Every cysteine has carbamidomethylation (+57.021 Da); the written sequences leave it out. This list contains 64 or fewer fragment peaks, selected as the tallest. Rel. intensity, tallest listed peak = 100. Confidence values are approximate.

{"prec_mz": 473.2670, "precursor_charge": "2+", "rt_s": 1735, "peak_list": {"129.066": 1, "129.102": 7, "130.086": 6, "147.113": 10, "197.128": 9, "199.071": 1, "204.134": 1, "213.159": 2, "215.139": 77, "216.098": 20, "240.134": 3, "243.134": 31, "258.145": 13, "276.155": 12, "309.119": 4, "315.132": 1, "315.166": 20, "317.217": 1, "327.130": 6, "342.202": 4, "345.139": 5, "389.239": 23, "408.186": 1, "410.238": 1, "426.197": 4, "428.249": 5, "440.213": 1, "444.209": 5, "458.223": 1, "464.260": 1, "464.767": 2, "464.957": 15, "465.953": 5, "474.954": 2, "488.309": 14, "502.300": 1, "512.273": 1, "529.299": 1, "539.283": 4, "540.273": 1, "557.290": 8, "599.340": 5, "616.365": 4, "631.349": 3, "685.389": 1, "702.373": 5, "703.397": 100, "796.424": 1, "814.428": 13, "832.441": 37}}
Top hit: LESQVLEK
How sure: almost certain
Mods: none; Protein: Tubulin-specific chaperone C (TBCC, Q15814); Position in protein: 189-196; Organism: Homo sapiens; Neutral mass: 944.519 Da; Order taken from the database: none
Assigned peaks:
* 147.113 = y1
* 276.155 = y2
* 389.239 = y3
* 488.309 = y4
* 616.365 = y5
* 703.397 = y6
* 832.441 = y7
* 243.134 = b2
* 458.223 = b4
* 557.290 = b5
* 129.102 = y1-H2O
* 130.086 = y1-NH3
* 258.145 = y2-H2O
* 599.340 = y5-NH3
* 685.389 = y6-H2O
* 814.428 = y7-H2O
* 440.213 = b4-H2O
* 539.283 = b5-H2O
* 215.139 = a2
* 529.299 = a5
* 464.260 = precursor-H2O(2+)
* 213.159 = VL internal
* 216.098 = SQ internal
* 315.166 = SQV internal
* 327.130 = ESQ-H2O internal
* 342.202 = VLE internal
* 345.139 = ESQ internal
* 428.249 = SQVL internal
* 444.209 = ESQV internal

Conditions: The sample was sourced from Homo sapiens. How were the ions fragmented? By HCD.